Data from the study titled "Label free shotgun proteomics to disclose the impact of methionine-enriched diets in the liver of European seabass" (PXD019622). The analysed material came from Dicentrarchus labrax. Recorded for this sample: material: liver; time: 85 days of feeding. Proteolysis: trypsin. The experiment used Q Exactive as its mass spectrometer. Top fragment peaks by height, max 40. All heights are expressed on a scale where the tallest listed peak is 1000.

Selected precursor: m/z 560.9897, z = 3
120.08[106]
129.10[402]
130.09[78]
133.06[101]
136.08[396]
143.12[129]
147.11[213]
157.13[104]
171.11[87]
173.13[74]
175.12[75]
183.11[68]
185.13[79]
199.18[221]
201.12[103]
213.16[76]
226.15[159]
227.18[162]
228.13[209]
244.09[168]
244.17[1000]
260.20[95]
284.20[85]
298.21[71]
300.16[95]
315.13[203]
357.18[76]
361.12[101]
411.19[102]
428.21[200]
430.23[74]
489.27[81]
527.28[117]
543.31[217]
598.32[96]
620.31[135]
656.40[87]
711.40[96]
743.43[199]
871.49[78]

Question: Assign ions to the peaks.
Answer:
y2 244.17
y1-H2O 129.10
internal-II-CO 199.18
y5 543.31
y1 147.11
b2 228.13
internal-NEA 315.13
b4 428.21
y7 743.43
internal-NE 244.09
internal-II 227.18
y2-H2O 226.15
internal-VA-CO 143.12
internal-AI-CO 157.13
internal-SI 201.12
b4-NH3 411.19
b7 711.40
internal-IAD 300.16
y6 656.40
internal-VA 171.11
internal-AIV 284.20
internal-AI 185.13
y1-NH3 130.09
y8 871.49
internal-IV 213.16
b3 357.18
y4 430.23
internal-SI-CO 173.13
internal-IIA 298.21
internal-SI-H2O 183.11

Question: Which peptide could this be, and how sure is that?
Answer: INEAIVAVQSIIADPK (confidence 0.99)

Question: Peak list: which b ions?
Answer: b2, b3, b4 and b7.